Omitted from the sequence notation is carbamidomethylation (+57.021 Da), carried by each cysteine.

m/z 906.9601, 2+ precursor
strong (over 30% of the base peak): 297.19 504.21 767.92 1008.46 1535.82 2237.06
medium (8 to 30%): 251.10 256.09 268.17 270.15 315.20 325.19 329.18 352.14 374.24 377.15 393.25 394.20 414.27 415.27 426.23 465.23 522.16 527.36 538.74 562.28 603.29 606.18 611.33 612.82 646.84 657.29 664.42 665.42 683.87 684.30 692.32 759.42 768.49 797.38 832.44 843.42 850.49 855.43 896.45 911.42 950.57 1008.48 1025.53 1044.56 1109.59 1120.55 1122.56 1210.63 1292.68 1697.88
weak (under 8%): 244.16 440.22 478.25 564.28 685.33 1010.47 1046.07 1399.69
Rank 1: DYPAGVTCVWHIVAPK (99%)
Mods: only the fixed ones | Monoisotopic mass: 1811.9029 Da | Precursor neutral mass: 1811.906 Da | Residues the ladder does not order: P3-A4, C8-V9, A14-K16
Peak annotations:
251.10 → a2
268.17 → VAP internal
315.20 → y3
325.19 → PAGV internal
329.18 → AGVT internal
414.27 → y4
504.21 → b5
527.36 → y5
603.29 → b6
646.84 → y11-NH3++
664.42 → y6
683.87 → y12++
767.92 → y14++
850.49 → y7
1109.59 → y9
1210.63 → y10
1292.68 → y11-NH3
1697.88 → y15

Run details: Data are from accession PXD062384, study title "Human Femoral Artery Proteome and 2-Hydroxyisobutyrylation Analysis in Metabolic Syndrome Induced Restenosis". The specimen is from Homo sapiens. Digested with trypsin. Acquisition was done on timsTOF Pro. The peak lists were processed by MaxQuant, which moves fragments of known charge to their 1+ m/z.